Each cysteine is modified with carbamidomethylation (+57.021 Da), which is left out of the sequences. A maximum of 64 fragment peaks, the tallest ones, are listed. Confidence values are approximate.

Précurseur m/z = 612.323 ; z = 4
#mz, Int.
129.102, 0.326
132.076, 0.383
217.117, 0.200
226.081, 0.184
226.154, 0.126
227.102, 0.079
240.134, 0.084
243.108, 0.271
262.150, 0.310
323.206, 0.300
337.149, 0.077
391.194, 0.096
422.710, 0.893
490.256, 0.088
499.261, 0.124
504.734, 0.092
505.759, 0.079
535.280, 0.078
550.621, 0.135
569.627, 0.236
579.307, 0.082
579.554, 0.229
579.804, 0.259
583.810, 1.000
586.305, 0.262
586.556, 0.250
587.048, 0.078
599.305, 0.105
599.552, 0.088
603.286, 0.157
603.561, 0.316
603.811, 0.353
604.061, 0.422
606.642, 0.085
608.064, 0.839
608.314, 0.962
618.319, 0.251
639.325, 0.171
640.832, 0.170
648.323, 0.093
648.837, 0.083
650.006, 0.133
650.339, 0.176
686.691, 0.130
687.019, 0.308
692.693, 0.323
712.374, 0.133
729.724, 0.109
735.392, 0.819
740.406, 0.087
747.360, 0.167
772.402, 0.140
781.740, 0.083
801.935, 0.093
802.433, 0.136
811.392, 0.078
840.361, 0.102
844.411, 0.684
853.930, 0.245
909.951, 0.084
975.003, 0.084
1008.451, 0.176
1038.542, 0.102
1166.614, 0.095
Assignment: NQKQLQGPEKEPPKPEQVESR
Confidence: almost certain
Mods: none; Calculated mass: 2445.2612 Da; Intensity explained: 64%; Backbone bonds with an ion: 15 of 20; Organism: Homo sapiens; Order not shown by the fragments: N1-Q2, L5-Q6, P8-E9, P13-K14, S20-R21
Explained peaks: {"y2": 262.15, "y3": 391.19, "y4": 490.26, "y5": 618.32, "y6": 747.36, "y7": 844.41, "y7^2": 422.71, "y9^2": 535.28, "y10": 1166.61, "y10^2": 583.81, "y11^2": 648.32, "y12^2": 712.37, "y14^3": 550.62, "y15^2": 853.93, "y15^3": 569.63, "y17^3": 650.01, "y18^2": 1038.54, "y18^3": 692.69, "y19^3": 735.39, "b2": 243.11, "b4": 499.26, "b6": 740.41, "b11^2": 640.83, "b14^2": 801.94, "y11-18^2": 639.33, "b2-17": 226.08, "precursor-17^4": 608.06, "int PK": 226.15, "int PE": 227.10, "int PPK": 323.21, "precursor-17^4 isotope": 608.31, "y17^3 isotope": 650.34, "b14^2 isotope": 802.43}

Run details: Organism: Homo sapiens. Frag. method: HCD.